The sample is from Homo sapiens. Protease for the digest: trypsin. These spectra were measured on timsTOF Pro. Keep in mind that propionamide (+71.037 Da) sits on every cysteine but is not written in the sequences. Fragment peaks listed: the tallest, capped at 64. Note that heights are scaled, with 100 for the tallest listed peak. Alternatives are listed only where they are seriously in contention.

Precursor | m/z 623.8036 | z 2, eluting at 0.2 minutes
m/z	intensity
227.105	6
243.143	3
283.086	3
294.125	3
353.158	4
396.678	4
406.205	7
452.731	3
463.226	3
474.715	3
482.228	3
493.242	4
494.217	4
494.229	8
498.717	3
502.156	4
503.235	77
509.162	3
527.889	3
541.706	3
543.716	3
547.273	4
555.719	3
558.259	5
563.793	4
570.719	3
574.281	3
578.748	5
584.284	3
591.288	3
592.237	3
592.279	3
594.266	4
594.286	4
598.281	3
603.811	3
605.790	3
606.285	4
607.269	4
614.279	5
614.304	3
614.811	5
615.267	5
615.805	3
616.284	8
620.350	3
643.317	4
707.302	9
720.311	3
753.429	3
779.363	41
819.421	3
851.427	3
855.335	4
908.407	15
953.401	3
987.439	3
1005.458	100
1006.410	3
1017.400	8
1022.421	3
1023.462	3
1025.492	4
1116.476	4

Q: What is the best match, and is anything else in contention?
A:
  LQPEGQTSGSSR (almost certain, 99%)

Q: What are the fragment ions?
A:
406.205	y4
493.242	y5
594.286	y6
779.363	y8
908.407	y9
1005.458	y10
503.235	y10++
353.158	y7-NH3++
987.439	y10-H2O
494.229	y10-H2O++
558.259	y11-H2O++
227.105	PE internal

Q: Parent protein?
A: Liprin-alpha-3 (PPFIA3, O75145), residues 1172 to 1183.

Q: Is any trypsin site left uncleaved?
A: None.